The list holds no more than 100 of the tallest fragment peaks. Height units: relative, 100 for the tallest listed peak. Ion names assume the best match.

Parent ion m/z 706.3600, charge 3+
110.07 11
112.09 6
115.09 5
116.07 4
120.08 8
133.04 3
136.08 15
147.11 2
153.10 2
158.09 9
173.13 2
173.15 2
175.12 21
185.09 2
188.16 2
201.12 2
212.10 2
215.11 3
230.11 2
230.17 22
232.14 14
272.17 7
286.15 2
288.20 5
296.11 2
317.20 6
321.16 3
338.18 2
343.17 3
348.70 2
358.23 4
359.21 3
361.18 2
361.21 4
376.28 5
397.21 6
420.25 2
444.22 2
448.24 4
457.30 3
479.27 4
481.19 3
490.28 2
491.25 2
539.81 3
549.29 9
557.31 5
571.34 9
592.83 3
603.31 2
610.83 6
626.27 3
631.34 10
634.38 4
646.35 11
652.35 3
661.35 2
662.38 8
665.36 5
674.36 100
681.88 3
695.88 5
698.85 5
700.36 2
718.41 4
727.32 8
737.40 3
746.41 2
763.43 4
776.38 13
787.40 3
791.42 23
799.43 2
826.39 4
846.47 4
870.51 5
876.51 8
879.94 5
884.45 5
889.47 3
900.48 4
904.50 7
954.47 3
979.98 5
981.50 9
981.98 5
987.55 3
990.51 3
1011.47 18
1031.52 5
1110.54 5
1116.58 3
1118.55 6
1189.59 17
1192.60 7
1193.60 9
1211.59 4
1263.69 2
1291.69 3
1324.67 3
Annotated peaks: 112.09 imm R-17, 133.04 imm C(cam), 136.08 imm Y, 158.09 y1-17, 175.12 y1, 230.17 cleaved tag, 321.16 y2-17, 338.18 y2, 359.21 b1, 397.21 b4^2+, 481.19 y3-17, 610.83 b9^2+, 626.27 y4, 646.35 b10^2+, 661.35 b3-17, 695.88 b11^2+, 700.36 prec-18^3+, 727.32 y5, 737.40 b12-18^2+, 746.41 b12^2+, 776.38 b4-17, 826.39 y6, 879.94 y15^2+, 889.47 b5-17, 990.51 b6-17, 1011.47 y9, 1110.54 y10, 1211.59 y11, 1263.69 a10, 1291.69 b10, 1324.67 y12
Potential peptides:
* (+229.16)-EYRDLTVGGAVTQC(+57.02)YR (99%)
Modifications: a TMT 6/10/11-plex tag on the N-terminus and carbamidomethylation on C14; Formula: C88[13C]4H146N25[15N]O29S; Calculated mass: 2116.0574 Da; Matched intensity: 31%; Bond coverage: 11 of 15; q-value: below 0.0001; Protein: Large ribosomal subunit protein eL20 (RpL18A, P41093); Measured neutral mass: 2116.058 Da; Order not shown by the fragments: Y2-D4, Q13-C14

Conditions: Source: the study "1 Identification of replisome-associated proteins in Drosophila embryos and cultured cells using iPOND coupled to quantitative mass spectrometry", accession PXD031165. Sample source (organism): Drosophila melanogaster. Peptides were generated by digestion with trypsin. The peptide ions were fragmented by HCD.